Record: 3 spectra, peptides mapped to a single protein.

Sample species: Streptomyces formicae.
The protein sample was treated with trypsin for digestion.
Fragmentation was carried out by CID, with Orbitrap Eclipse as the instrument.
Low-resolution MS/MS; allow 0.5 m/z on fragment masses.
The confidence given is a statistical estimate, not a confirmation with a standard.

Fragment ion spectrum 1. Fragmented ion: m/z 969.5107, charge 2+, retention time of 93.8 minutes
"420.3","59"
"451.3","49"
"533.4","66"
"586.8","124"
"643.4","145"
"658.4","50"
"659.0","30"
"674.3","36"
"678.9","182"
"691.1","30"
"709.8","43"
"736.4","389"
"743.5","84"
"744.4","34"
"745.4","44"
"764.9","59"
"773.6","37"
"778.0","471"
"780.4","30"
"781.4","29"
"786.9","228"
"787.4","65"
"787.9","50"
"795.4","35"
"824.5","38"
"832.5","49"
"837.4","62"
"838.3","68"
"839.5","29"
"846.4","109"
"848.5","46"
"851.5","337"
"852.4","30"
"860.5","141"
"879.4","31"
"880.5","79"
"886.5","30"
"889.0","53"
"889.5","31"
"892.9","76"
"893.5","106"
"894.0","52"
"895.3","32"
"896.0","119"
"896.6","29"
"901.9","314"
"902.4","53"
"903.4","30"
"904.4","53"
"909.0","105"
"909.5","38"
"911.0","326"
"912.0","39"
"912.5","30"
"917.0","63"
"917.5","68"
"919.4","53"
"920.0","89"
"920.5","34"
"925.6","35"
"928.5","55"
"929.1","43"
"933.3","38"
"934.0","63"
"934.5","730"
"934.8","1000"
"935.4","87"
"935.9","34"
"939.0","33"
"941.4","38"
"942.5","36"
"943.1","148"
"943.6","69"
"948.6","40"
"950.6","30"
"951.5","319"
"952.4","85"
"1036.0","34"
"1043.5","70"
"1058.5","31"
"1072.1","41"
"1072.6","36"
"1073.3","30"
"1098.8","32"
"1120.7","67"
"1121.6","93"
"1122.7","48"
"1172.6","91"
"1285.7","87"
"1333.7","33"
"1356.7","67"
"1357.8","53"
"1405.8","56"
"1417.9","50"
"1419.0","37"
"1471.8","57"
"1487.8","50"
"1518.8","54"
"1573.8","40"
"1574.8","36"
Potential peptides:
  [TMTpro]-DIPLHYELADTFTV - near certain
Explained peaks:
b1 420.3
b2 533.4
b7^2 586.8
b8^2 643.4
b9^2 678.9
b10^2 736.4
b4 743.5
b4 iso1 744.4
b11^2 786.9
b12^2 860.5
b5 880.5
b13^2 911.0
b6 1043.5
y9 1058.5
b7 1172.6
b8 1285.7
b9 1356.7
b9 iso1 1357.8
y12 1405.8
b10 1471.8
y13 1518.8

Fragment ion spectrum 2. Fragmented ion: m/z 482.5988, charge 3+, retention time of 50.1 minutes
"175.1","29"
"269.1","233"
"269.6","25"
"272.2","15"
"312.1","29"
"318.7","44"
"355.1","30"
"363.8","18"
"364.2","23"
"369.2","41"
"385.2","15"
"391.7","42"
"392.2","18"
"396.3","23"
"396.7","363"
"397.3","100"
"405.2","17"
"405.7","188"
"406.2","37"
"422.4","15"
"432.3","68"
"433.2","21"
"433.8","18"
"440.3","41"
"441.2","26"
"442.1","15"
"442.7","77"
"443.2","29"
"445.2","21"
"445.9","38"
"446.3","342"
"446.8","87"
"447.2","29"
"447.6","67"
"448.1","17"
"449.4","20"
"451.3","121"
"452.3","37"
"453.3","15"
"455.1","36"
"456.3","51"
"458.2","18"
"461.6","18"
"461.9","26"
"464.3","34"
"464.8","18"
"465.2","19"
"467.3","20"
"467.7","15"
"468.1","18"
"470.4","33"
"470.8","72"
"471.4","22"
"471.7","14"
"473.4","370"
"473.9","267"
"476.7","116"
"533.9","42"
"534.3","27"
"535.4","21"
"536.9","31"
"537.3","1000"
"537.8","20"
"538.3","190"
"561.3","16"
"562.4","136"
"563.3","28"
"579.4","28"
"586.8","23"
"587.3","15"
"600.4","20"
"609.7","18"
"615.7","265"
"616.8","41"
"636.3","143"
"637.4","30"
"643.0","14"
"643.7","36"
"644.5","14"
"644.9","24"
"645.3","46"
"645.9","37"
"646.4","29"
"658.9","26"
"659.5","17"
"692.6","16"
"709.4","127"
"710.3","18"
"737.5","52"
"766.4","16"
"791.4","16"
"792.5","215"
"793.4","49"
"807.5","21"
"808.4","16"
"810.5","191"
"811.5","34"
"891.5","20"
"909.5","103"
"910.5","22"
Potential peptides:
  [TMTpro]-AGEFTVPQHR - near certain
Explained peaks:
y1 175.1
y4^2 269.1
y5^2 318.7
b5-H2O^2 396.7
b5^2 405.7
y3 440.3
b6-H2O^2 446.3
precursor-H2O^3 476.7
y4 537.3
b3 562.4
b3 iso1 563.3
y5 or b9^2 636.3
b4 709.4
b4 iso1 710.3
y6 737.5
b5-H2O 792.5
b5-H2O iso1 793.4
b5 810.5
b5 iso1 811.5
b6-H2O 891.5
b6 909.5
b6 iso1 910.5

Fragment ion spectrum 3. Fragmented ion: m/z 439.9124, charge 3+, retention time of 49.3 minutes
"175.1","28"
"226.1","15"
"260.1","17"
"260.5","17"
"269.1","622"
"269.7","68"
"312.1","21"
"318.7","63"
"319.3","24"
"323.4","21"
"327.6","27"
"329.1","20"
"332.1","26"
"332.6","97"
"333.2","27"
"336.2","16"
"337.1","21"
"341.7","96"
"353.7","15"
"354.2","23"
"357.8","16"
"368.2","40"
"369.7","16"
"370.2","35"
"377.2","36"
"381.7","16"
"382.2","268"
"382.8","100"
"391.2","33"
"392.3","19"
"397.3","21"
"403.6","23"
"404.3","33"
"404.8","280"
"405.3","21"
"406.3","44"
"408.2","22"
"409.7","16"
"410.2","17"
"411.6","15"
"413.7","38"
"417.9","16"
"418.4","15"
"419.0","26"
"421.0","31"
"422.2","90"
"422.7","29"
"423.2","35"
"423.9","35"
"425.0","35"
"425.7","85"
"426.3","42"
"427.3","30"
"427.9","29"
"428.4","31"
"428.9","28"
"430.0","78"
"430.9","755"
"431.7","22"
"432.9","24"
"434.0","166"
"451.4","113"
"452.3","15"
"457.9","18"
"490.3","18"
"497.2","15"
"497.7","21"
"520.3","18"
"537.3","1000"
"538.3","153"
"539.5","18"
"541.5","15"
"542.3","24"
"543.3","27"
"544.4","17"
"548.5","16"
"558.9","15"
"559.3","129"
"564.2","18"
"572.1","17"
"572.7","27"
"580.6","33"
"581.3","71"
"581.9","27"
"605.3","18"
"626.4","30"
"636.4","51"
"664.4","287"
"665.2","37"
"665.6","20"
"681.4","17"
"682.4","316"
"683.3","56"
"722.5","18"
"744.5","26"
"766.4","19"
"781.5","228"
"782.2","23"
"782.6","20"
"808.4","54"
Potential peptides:
  [TMTpro]-EFTVPQHR - near certain
Explained peaks:
y1 175.1
y4^2 269.1
y2 312.1
y5^2 318.7
b3^2 341.7
b4-H2O^2 382.2
a1 406.3
y3-H2O 422.2
b5-H2O^2 430.9
y4 537.3
y4 iso1 538.3
b2 581.3
y5 636.4
b3-H2O 664.4
b3 682.4
b3 iso1 683.3
b4 781.5

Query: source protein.
phospholipase C (KY5_5660, A0A291QGJ5).

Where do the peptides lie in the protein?
DIPLHYELADTFTV (159-172), AGEFTVPQHR (560-569), EFTVPQHR (562-569).

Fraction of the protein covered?
3%, that is 24 of 712 residues.